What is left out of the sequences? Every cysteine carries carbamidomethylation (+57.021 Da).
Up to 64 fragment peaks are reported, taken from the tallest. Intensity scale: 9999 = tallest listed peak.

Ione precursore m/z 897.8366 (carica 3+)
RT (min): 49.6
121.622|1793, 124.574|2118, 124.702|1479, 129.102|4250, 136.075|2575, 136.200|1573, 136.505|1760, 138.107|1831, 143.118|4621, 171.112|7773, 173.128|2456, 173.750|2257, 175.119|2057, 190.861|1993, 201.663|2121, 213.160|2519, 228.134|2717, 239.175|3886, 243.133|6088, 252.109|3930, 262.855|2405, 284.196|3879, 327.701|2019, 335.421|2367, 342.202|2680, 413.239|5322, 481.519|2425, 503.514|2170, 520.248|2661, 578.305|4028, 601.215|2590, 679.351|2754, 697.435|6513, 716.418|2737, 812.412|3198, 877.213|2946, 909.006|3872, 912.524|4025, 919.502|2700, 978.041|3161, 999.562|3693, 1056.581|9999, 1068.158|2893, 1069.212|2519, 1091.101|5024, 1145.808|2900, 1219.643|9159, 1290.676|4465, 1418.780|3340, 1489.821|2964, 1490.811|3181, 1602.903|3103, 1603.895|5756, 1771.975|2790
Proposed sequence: AVLEVAGVHNVLAKAYGSTNPINVVR
Probability correct: 99%
Also possible: none close
Calculated monoisotopic mass: 2690.4868 Da | Protein: Small ribosomal subunit protein uS5 (rpsE, P0A7W3) | Measured neutral mass: 2690.488 Da
Peaks accounted for:
1056.581  y10
1219.643  y11
171.112  b2
697.435  y6
1603.895  y15+i
413.239  b4
143.118  a2
1290.676  y12
912.524  y8
284.196  b3
999.562  y9
1418.780  y13
1602.903  y15
1489.821  y14
228.134  int. VAG
342.202  int. VLE
136.075  imm. Y
175.119  y1

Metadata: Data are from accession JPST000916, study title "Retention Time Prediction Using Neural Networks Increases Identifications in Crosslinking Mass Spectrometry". Species sampled: Escherichia coli. Sample details: material: Fanconi anaemia monoubiquitin ligase complex; extract: SCX fractionation; fraction: SCX 17. Proteins were cut into peptides with trypsin. Data were collected on Q Exactive.